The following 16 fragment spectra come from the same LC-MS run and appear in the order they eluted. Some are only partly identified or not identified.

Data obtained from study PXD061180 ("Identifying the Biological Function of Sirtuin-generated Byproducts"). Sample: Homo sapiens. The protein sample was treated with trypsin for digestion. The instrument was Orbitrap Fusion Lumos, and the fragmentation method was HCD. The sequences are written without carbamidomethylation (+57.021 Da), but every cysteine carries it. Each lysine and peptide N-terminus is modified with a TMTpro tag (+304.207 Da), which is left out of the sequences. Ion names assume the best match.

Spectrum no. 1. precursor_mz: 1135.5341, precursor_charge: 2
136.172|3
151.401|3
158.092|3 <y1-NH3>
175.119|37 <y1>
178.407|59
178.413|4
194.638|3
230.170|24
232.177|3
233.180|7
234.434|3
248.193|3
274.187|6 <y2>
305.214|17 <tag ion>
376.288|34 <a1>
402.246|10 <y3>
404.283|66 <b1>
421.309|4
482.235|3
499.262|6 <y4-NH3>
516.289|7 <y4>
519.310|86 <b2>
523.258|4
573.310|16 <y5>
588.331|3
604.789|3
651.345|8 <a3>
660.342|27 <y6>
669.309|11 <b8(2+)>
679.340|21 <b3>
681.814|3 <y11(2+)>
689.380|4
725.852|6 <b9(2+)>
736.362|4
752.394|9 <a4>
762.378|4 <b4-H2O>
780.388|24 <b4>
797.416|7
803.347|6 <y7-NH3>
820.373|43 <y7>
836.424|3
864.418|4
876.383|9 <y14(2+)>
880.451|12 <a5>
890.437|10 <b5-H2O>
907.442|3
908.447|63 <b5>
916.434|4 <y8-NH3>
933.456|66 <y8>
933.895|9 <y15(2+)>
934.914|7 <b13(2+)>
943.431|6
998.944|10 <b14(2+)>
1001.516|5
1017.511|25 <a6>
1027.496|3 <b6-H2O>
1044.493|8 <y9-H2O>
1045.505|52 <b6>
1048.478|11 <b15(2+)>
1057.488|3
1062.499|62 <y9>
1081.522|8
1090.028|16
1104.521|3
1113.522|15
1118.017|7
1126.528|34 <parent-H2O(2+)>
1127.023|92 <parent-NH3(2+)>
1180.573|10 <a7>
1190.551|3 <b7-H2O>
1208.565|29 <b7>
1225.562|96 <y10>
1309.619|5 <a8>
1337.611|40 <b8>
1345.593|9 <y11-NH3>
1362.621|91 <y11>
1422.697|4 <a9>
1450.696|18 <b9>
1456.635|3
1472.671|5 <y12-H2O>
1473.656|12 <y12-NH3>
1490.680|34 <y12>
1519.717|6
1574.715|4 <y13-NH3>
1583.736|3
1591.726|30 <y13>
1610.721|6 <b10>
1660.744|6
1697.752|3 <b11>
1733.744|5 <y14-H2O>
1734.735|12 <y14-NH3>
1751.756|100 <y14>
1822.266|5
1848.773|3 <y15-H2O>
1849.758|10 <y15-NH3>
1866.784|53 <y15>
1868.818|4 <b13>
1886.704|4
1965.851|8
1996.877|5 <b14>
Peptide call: VDCTQHYELCSGNQVR [0.99]

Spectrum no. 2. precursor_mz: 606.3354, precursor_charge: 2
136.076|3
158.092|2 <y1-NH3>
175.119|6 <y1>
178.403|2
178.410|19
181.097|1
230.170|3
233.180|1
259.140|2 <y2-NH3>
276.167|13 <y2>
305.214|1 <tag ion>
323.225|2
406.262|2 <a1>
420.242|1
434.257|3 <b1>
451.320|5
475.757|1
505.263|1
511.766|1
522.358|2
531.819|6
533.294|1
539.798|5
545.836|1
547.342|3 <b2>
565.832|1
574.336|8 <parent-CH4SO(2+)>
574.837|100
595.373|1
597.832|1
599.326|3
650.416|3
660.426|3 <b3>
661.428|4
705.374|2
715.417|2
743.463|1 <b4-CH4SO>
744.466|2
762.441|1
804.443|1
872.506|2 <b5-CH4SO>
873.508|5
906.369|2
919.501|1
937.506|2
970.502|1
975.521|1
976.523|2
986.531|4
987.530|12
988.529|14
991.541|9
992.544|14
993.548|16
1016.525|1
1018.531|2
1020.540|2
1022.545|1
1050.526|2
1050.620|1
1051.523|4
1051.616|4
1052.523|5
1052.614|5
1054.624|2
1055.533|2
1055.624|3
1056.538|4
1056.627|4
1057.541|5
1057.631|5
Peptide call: ELLM(+15.99)ETR [0.90]

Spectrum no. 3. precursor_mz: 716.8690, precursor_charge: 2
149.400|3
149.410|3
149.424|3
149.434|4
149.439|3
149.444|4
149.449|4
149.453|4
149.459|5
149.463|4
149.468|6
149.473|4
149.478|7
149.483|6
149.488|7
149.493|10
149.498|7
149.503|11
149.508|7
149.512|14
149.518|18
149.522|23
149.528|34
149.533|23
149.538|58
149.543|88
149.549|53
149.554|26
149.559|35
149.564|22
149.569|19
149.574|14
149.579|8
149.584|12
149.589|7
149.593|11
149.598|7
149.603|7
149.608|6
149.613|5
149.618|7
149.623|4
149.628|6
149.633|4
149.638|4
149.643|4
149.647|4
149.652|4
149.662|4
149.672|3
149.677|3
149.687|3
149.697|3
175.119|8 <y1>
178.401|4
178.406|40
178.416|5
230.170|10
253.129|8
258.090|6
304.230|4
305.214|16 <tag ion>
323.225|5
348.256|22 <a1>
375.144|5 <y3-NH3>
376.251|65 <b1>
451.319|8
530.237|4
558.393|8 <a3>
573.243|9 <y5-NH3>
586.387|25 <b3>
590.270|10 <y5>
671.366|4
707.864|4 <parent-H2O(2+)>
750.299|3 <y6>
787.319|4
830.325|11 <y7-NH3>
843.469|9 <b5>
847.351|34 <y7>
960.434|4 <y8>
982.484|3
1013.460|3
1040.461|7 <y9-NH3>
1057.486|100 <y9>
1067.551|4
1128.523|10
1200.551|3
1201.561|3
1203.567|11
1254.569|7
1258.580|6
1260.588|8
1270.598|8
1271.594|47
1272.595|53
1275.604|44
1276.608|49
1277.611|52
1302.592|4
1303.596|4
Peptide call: APLPCPTCGR [0.98]

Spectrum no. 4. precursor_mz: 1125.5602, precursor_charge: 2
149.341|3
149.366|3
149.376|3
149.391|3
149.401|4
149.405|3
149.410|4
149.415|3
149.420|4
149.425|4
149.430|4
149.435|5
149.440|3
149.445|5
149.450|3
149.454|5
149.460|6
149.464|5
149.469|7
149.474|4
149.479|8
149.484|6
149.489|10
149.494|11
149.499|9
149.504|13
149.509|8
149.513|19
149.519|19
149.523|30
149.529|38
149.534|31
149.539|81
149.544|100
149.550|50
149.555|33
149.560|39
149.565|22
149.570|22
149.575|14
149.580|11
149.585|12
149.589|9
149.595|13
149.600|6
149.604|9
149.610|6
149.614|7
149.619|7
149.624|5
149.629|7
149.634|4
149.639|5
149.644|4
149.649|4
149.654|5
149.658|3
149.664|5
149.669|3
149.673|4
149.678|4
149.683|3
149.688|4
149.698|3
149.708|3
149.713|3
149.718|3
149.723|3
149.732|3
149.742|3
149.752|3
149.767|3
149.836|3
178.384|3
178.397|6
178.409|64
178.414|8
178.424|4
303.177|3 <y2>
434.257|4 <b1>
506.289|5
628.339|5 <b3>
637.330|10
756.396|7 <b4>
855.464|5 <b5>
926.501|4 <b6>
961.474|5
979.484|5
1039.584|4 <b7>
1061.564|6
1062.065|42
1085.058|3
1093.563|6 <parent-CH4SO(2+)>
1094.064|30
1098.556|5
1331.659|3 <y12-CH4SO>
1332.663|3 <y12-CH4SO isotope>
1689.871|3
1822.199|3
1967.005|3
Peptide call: EGHQVALLSGEM(+15.99)M(+15.99)VEQR [0.90]

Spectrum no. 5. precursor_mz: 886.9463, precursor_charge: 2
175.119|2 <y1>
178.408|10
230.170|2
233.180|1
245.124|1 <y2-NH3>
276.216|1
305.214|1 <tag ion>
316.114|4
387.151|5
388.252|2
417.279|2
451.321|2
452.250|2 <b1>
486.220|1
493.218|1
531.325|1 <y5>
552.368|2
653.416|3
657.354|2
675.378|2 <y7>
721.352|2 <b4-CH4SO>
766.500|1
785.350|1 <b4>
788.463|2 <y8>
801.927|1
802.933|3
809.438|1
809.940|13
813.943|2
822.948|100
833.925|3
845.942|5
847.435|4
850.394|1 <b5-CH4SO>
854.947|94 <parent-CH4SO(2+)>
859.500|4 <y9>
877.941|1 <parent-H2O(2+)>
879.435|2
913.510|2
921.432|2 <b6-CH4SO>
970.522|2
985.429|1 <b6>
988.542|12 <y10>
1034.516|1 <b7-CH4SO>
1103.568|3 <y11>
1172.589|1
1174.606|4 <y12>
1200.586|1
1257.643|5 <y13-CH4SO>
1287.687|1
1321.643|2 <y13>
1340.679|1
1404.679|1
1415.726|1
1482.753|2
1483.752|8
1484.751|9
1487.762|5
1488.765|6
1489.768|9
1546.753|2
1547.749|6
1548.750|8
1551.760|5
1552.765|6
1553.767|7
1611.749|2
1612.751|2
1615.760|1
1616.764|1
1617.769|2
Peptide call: M(+15.99)M(+15.99)ADEALGSGLVSR [0.90]

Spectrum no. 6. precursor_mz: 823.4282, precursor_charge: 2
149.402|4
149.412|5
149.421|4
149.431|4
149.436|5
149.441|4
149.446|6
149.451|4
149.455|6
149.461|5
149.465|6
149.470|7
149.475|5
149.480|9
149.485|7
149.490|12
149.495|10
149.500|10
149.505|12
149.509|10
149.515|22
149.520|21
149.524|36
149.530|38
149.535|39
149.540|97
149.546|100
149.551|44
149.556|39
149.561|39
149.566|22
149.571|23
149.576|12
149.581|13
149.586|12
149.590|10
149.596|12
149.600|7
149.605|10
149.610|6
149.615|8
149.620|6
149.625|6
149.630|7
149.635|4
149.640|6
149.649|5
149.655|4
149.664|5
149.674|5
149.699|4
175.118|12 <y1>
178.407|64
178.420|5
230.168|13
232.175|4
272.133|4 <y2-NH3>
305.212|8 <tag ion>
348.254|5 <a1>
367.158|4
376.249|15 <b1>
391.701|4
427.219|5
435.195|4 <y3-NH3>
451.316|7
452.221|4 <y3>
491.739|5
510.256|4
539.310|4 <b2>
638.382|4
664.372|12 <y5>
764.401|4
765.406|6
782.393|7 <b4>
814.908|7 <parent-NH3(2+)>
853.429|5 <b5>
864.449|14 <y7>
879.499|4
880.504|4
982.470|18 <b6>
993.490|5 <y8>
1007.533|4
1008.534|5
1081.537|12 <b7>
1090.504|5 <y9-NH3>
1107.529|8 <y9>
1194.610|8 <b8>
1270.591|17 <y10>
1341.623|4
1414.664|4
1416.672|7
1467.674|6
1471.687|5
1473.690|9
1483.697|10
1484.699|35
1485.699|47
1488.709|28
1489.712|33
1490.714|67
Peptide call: AYNEAEVLYNR [0.90]

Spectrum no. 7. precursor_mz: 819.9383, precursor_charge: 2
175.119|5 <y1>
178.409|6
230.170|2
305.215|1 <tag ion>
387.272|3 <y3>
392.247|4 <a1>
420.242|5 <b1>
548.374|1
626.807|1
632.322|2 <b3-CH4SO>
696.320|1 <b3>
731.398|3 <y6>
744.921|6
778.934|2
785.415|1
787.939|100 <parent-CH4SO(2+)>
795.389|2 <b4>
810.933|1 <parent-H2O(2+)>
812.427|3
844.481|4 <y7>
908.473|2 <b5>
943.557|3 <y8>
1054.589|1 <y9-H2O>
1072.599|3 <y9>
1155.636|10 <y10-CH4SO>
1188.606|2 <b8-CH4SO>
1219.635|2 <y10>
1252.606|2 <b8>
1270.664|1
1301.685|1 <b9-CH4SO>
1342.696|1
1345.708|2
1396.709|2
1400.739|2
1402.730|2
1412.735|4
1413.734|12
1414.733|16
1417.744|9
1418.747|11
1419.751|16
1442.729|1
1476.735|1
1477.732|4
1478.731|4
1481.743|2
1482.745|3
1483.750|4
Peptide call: DM(+15.99)EVLSQEIVR [0.90]

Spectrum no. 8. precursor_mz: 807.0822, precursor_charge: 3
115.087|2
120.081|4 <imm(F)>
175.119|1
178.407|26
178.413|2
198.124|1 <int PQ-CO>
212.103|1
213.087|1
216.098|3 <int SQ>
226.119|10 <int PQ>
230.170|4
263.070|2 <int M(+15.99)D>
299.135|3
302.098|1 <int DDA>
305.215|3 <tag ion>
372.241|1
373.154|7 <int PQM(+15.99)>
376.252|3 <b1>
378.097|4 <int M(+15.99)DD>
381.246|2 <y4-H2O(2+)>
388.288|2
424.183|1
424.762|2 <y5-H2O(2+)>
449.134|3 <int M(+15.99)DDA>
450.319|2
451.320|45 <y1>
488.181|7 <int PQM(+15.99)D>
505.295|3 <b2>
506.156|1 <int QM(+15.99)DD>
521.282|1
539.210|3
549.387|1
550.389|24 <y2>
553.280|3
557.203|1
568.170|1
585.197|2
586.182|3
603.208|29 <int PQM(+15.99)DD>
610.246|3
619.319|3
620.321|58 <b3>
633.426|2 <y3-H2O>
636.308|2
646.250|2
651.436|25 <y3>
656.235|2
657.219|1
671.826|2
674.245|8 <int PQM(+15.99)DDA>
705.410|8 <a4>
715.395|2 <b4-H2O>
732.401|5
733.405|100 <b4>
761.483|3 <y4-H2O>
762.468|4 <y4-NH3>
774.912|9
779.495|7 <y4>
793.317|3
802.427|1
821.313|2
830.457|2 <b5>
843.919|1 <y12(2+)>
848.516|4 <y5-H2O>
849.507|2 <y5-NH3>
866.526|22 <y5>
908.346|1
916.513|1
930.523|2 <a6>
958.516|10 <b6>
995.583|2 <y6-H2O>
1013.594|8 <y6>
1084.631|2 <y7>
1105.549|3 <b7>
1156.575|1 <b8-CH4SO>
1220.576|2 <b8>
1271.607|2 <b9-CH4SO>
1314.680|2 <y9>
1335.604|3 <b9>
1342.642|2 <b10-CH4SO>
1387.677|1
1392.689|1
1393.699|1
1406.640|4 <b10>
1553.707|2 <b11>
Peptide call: AEDIPQM(+15.99)DDAFSQTVK [0.99]

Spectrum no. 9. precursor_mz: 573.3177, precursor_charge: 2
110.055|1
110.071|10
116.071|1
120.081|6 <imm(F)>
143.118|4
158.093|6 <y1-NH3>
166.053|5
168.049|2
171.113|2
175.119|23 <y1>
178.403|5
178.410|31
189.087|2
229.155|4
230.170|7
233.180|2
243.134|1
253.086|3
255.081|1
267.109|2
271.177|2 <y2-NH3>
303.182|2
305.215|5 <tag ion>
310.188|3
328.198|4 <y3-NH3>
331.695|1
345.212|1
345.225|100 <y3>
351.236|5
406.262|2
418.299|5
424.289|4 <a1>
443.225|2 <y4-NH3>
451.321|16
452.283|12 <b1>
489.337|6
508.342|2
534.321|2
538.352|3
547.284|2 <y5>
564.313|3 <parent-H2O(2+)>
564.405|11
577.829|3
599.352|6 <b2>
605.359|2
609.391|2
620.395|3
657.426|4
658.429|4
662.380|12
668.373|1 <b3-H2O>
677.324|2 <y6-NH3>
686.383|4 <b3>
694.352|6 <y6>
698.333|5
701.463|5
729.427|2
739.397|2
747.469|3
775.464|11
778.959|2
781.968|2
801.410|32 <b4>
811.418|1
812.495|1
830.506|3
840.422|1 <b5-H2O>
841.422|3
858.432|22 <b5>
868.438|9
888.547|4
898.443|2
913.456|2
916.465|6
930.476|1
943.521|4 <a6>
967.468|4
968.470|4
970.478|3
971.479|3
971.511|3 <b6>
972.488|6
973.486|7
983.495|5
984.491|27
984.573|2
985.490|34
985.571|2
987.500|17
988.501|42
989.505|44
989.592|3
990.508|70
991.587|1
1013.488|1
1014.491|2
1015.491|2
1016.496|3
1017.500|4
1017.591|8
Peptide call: FFSDGLR [0.70] or other [0.30]
Another precursor seems to contribute: YDDLGLEASK, 3+, precursor 573.65. Ions: y1 at 451.321; y2 at 538.352; y3 at 609.391; b3 at 698.333; b4 at 811.418; b5 at 868.438

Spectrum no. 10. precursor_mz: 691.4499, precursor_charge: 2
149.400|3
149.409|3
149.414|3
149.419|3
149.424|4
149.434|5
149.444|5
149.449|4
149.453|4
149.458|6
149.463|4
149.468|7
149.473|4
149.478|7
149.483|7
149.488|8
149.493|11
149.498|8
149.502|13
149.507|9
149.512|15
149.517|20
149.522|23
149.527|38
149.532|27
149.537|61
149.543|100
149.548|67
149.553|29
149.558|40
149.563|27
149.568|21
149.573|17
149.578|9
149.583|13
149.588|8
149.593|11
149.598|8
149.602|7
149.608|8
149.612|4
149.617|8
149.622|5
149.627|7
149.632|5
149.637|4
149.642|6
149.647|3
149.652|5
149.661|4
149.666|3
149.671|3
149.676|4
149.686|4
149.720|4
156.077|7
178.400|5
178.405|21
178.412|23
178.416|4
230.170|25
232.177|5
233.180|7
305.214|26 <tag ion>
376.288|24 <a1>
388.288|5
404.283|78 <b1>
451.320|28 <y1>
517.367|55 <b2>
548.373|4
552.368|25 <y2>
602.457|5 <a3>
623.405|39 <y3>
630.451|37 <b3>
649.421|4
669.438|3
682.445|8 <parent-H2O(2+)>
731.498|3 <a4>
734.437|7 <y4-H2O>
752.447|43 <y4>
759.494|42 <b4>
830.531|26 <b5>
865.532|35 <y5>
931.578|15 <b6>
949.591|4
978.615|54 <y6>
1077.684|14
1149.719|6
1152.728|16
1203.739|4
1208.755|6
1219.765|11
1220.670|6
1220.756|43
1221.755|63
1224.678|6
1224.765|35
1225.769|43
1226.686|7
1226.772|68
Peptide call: VLIEATK [0.99]

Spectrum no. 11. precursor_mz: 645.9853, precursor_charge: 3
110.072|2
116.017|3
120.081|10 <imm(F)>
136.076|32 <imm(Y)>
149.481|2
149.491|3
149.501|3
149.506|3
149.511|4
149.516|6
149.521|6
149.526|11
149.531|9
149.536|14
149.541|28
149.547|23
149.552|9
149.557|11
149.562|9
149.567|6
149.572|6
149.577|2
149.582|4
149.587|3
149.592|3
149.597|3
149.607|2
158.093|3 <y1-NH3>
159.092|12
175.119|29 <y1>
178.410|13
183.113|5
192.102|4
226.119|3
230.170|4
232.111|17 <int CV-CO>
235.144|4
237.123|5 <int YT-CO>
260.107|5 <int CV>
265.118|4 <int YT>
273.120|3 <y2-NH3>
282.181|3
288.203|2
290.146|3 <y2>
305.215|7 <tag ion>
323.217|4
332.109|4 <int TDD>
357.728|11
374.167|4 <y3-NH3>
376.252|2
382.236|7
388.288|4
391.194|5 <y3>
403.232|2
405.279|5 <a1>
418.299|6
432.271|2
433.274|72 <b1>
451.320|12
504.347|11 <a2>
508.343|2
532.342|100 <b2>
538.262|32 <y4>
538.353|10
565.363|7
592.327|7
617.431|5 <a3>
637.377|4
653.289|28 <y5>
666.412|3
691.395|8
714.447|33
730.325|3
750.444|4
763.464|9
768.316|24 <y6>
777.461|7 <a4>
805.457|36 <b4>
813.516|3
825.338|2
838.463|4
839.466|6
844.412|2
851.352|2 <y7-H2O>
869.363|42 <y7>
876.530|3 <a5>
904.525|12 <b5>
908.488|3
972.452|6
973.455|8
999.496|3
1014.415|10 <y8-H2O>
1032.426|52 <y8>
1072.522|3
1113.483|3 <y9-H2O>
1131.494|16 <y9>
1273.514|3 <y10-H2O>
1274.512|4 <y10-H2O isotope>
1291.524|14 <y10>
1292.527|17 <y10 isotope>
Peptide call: QVICVYTDDFTDR [0.99]

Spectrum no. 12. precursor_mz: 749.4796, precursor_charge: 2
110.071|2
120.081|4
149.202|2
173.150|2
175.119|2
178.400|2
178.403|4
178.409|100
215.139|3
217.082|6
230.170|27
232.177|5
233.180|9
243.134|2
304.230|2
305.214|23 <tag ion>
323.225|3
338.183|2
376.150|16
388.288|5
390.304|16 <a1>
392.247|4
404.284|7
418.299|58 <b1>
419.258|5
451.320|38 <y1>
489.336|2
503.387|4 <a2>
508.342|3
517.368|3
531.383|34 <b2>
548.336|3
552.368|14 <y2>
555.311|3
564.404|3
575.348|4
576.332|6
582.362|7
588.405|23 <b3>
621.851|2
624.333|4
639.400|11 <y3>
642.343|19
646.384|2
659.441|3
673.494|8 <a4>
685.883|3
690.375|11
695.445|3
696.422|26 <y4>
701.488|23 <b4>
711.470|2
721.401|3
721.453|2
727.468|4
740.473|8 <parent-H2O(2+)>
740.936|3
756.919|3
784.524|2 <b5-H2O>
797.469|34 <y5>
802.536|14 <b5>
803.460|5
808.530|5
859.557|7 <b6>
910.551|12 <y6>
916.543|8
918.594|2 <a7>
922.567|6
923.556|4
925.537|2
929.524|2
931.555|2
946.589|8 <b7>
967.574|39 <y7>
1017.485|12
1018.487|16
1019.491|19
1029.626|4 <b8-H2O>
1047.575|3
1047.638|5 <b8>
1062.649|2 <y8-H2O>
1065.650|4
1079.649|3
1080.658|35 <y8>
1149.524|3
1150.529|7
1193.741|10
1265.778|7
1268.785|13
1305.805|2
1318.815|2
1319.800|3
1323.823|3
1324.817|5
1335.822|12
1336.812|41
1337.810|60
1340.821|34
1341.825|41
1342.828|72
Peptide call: LLGLTGSTK [0.99]

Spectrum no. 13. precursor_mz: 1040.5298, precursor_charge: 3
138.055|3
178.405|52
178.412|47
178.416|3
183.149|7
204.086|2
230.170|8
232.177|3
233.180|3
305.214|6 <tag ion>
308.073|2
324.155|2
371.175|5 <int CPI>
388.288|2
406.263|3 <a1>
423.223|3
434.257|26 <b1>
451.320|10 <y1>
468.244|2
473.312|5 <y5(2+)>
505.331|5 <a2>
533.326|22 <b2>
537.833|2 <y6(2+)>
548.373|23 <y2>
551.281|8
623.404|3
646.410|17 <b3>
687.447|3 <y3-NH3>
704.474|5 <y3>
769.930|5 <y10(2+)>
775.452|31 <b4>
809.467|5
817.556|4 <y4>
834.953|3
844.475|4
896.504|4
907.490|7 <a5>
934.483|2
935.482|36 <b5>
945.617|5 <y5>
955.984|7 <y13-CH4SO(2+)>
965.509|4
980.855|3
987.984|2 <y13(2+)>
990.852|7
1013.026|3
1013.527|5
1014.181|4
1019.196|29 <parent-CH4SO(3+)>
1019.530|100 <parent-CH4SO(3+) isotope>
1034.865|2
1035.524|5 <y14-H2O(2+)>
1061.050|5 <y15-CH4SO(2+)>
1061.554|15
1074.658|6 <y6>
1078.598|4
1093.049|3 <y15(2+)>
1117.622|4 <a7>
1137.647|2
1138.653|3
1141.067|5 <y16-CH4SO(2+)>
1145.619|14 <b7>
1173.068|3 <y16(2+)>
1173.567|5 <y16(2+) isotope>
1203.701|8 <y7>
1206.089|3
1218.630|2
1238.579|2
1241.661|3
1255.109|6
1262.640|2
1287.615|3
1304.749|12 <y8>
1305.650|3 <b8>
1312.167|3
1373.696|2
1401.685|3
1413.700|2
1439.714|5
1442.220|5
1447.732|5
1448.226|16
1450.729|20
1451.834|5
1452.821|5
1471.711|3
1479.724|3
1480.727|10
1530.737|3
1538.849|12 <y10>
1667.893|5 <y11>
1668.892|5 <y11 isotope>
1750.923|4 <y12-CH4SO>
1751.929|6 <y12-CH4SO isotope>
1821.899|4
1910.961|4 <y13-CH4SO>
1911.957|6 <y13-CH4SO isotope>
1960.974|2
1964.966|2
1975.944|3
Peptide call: EVLECPICM(+15.99)ESFTEEQLRPK [0.99]

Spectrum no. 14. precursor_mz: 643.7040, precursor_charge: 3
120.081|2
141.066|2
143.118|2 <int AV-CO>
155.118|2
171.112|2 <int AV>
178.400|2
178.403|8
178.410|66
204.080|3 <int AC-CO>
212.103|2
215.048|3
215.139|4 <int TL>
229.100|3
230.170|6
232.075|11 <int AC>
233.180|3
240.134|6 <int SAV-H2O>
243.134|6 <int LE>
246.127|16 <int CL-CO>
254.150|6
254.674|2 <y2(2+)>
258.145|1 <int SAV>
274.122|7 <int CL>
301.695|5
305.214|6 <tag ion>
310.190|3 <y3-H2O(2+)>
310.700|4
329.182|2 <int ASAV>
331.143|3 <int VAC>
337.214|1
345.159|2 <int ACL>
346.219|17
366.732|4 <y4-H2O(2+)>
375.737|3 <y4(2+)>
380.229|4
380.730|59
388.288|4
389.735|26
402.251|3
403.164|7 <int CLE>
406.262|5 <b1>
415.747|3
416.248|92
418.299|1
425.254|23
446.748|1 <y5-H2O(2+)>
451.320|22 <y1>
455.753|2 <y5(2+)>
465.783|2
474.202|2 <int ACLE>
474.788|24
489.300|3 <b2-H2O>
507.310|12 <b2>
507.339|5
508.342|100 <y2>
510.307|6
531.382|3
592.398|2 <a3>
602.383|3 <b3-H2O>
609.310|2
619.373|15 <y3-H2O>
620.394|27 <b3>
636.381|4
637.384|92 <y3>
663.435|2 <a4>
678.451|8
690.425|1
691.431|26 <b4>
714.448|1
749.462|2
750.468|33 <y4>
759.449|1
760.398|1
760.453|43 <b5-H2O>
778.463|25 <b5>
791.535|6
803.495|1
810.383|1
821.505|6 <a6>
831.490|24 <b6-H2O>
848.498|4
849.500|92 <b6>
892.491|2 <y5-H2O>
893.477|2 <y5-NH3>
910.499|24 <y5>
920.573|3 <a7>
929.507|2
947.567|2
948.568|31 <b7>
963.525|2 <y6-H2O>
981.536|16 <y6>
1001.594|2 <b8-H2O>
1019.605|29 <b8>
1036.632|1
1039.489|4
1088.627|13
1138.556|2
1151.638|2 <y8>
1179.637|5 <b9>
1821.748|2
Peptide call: TTLASAVACLEGK [0.99]

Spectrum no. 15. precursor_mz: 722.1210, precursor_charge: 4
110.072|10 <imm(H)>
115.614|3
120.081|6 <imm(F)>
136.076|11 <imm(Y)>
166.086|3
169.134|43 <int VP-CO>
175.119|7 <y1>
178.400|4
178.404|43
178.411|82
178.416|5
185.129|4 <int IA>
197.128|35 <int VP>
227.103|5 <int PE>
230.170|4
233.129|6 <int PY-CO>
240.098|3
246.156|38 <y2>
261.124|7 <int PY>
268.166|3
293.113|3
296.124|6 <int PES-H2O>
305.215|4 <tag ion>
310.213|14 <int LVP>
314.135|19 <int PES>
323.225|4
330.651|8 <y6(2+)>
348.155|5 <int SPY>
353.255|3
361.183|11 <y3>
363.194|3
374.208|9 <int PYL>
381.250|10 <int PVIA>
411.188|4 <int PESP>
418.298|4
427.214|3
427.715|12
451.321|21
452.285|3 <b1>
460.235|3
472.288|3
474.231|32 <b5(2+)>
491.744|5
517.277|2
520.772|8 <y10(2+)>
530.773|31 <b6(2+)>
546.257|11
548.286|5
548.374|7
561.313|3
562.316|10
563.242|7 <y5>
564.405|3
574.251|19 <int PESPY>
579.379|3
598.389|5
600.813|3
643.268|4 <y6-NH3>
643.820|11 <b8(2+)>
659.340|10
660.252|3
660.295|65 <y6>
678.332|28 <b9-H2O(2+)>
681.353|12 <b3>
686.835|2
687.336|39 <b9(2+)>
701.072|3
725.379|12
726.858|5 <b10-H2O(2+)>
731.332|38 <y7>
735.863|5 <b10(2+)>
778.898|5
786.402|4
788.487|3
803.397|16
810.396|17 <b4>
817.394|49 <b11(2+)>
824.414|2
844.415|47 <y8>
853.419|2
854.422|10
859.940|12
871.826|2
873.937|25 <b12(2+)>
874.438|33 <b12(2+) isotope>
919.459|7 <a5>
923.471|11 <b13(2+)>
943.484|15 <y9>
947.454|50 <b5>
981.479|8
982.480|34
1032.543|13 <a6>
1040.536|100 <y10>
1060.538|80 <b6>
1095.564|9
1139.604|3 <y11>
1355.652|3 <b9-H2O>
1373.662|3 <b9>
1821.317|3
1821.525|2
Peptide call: FNDEHIPESPYLVPVIAPSDDAR [0.99]

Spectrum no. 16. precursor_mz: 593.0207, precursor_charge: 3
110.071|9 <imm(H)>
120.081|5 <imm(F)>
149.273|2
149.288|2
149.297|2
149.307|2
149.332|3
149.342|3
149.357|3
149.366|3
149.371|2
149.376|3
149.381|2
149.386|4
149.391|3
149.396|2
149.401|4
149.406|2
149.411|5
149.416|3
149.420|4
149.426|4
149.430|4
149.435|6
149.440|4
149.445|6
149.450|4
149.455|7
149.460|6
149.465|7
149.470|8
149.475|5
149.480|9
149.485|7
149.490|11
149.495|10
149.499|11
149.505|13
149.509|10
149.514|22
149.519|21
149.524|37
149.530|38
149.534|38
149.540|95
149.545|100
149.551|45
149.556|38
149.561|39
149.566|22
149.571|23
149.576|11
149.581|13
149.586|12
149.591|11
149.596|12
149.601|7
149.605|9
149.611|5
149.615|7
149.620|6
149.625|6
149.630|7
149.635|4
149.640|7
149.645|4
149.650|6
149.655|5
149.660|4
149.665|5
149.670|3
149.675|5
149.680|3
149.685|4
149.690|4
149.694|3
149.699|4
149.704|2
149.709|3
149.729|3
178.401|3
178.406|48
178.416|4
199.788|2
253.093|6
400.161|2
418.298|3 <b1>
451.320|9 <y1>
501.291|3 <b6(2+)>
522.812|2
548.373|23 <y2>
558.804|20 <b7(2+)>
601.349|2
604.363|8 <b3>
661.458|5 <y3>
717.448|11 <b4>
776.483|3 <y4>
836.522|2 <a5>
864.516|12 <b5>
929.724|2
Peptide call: LGELFHDLPK [0.90]